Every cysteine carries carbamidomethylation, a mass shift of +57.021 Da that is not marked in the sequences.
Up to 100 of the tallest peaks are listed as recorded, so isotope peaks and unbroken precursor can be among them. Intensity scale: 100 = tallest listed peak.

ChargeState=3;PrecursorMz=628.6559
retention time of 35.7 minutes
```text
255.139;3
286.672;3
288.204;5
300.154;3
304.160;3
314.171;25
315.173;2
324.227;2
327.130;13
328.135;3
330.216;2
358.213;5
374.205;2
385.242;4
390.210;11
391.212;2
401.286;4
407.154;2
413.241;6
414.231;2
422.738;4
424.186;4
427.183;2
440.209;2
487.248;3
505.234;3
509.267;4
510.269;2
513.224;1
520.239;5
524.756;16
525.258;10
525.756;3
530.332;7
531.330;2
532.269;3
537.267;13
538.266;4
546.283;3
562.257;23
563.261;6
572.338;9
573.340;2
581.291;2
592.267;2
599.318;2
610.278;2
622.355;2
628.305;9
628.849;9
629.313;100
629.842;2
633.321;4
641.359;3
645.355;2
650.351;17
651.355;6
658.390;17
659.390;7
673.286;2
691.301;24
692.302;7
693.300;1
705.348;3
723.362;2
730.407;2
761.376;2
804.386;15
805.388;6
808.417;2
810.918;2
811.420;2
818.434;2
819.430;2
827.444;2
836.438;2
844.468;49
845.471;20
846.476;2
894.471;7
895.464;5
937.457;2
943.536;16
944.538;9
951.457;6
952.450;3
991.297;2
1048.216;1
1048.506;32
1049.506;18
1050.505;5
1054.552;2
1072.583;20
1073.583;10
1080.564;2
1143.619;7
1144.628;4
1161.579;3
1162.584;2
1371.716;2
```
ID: SVPDNPIIPFIEGDGTGR
Match confidence: very high
Lower-ranked matches: nothing close
Modified residues: none
Calculated monoisotopic mass: 1882.9425 Da
Precursor error: +1.8 ppm
Cleavages seen: 10 of 17
Measured neutral mass: 1882.946 Da
Fragment annotation:
390.21 → y4
505.23 → y5
562.26 → y6
691.30 → y7
804.39 → y8
951.46 → y9
1048.51 → y10
524.76 → y10++
1161.58 → y11
581.29 → y11++
1371.72 → y13
513.22 → b5
610.28 → b6
723.36 → b7
836.44 → b8
1080.56 → b10
673.29 → y7-H2O
592.27 → b6-H2O
705.35 → b7-H2O
818.43 → b8-H2O
819.43 → b8-NH3
300.15 → int. IEG
324.23 → int. PII
327.13 → int. PDN
358.21 → int. IPF
440.21 → int. DNPI
537.27 → int. PDNPI
650.35 → int. PDNPII
328.14 → int. PDN isotope
391.21 → y4 isotope
525.26 → y10++ isotope
525.76 → y10++ 2nd isotope
538.27 → int. PDNPI isotope
563.26 → y6 isotope
651.36 → int. PDNPII isotope
692.30 → y7 isotope
693.30 → y7 2nd isotope
805.39 → y8 isotope
1049.51 → y10 isotope
1050.51 → y10 2nd isotope
1162.58 → y11 isotope

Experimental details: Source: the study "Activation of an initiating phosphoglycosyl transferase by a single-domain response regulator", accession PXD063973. This sample is of Myxococcus xanthus DK 1622 origin. Recorded for this sample: strain: DK1622 background; material: cells. The digesting enzyme was trypsin. Spectra were recorded on Orbitrap Exploris 480 using HCD fragmentation.